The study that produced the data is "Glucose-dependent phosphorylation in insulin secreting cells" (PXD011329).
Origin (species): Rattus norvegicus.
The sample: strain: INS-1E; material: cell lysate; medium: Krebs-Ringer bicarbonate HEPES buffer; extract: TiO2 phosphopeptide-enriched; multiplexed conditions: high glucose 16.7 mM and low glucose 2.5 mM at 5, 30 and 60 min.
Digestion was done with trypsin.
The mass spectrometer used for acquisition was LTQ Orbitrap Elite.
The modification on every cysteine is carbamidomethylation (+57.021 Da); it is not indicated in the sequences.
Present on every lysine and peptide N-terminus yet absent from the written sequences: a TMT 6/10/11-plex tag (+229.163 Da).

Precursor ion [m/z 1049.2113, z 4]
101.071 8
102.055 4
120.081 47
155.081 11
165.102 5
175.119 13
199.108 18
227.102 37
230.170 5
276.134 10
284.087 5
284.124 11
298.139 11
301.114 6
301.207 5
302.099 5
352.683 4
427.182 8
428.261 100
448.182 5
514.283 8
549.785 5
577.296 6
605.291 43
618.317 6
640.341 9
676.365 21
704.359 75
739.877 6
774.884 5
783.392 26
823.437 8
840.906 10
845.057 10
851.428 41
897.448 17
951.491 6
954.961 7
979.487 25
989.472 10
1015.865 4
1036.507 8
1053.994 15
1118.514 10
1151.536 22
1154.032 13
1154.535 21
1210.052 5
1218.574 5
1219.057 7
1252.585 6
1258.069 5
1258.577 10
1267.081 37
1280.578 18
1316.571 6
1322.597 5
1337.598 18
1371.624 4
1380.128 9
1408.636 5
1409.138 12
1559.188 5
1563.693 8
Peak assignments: y1 (175.12); y4 (428.26); y6 (640.34); y11(2+) (549.79); y12(2+) (618.32); y15(2+) (739.88); y16(2+) (783.39); y17(2+) (840.91); y18(2+) (897.45); y19(2+) (954.96); b1 (301.21); b4 (605.29); b5 (704.36); b6 (851.43); b7 (979.49); b8 (1036.51); b9 (1151.54); b10 (1280.58); b11 (1337.60); b13 (1563.69); y16-NH3(2+) (774.88); y20-H3PO4(2+) (989.47); y21-H3PO4(2+) (1053.99); y22-H3PO4(2+) (1118.51); y23-H3PO4(2+) (1154.03); y25-H3PO4(2+) (1267.08); y27-H3PO4(2+) (1380.13); y28-H3PO4(2+) (1408.64); y31-H3PO4(2+) (1559.19); a4 (577.30); a5 (676.37); a6 (823.44); a7 (951.49); a10 (1252.59); int GP (155.08); int PE-CO (199.11); int PE (227.10); int FQ (276.13); int GDE-H2O (284.09); int EGP (284.12); int PEA (298.14); int QGD (301.11); int GDE (302.10); int EPEA (427.18); int FQGD (448.18); imm Q (101.07); imm E (102.06); imm F (120.08); tag ion (230.17); y23-H3PO4(2+) isotope (1154.54); y28-H3PO4(2+) isotope (1409.14)
Proposed peptides:
1) AGSCVFQGDEGPEPEAEES(+79.97)DLDSGSVHSASGRPDGPVR (very strong)
Molecular formula: C166[13C]4H263N49[15N]O70PS
Monoisotopic mass: 4192.8120 Da
Intensity explained: 92%
Neutral mass: 4192.816 Da
Order taken from the database: G2-C4, P12-E13, P14-S19, G24-V26, S28-R32, P33-D34, G35-V37